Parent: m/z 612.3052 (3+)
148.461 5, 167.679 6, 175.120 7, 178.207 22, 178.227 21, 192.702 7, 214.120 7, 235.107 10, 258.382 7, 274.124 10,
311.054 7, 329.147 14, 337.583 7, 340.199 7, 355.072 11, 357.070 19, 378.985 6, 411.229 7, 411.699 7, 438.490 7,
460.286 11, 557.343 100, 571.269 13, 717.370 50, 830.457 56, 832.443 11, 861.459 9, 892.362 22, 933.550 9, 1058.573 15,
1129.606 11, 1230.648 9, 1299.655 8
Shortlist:
- VNDFETADILC[+57.0215]PK[+114.0429]AK	95%
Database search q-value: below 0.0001 | Organism: Homo sapiens | Measured neutral mass: 1833.894 Da | Order not shown by the fragments: V1-N2, F4-E5, K13-K15
Fragment annotation: 214.120 (b2) | 274.124 (LC[+57.0215] internal) | 329.147 (b3) | 340.199 (PK[+114.0429] internal) | 460.286 (y3) | 557.343 (y4) | 571.269 (C[+57.0215]PK[+114.0429]A internal) | 717.370 (y5) | 830.457 (y6) | 892.362 (b8) | 1058.573 (y8) | 1129.606 (y9) | 1230.648 (y10)

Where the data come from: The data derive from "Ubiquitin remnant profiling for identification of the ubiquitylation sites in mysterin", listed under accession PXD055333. The analysed material came from Homo sapiens. Sample conditions: strain: HEK293T; material: cells; genotype: mysterin wild type overexpression; extract: K-ε-GG ubiquitin remnant peptide enrichment. The proteins had been digested by trypsin. Acquired on Orbitrap Fusion Lumos with HCD.